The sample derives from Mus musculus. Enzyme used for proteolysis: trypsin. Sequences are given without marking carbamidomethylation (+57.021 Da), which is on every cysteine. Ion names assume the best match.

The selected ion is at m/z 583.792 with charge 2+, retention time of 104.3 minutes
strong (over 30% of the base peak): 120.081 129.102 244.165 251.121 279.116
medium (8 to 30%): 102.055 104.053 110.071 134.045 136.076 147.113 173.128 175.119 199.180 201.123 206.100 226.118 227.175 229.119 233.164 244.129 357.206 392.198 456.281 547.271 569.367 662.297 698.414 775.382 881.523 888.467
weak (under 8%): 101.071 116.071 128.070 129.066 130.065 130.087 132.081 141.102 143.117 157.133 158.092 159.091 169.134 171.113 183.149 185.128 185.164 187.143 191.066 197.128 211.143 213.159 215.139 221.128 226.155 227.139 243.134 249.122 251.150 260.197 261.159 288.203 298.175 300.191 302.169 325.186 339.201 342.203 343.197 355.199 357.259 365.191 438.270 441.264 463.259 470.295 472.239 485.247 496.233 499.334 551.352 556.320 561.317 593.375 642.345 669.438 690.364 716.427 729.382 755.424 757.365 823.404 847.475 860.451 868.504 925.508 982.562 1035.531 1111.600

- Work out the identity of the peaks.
  251.121 -> a2, 120.081 -> F immonium, 279.116 -> b2, 775.382 -> y7, 104.053 -> M immonium, 662.297 -> y6, 888.467 -> y8, 456.281 -> int(LDKV), 134.045 -> y1, 392.198 -> b3, 102.055 -> E immonium, 547.271 -> y5, 342.203 -> int(ILD), 343.197 -> int(DKV), 191.066 -> y2, 472.239 -> int(DKVE), 470.295 -> int(ILDK), 1035.531 -> y9, 757.365 -> y7-H2O, 847.475 -> b7

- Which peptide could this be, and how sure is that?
  MFILDKVEGD
Assignment confidence: confident, 99%

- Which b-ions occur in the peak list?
  b2, b3 and b7.

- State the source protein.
  Sarcoplasmic/endoplasmic reticulum calcium ATPase 2 (Atp2a2, O55143), residues 366 to 375.

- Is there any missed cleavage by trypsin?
  Missed cleavages: 1; C-terminal to K6.

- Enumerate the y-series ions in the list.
  y1, y2, y5, y6, y7, y8 and y9.